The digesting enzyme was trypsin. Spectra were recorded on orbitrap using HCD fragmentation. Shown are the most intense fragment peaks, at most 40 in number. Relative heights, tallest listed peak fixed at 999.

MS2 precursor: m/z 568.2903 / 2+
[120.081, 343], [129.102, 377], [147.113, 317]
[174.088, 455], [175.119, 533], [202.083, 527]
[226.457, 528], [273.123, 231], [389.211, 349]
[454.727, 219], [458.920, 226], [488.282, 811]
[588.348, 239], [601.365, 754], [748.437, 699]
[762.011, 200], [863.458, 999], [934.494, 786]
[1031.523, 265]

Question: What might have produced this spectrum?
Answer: NSADFLVVDR
Chance of being right: 0.99
Next best: none found

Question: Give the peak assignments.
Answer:
  120.081 imm F
  174.088 a2
  175.119 y1
  202.083 b2
  273.123 b3
  389.211 y3
  488.282 y4
  601.365 y5
  748.437 y6
  863.458 y7
  934.494 y8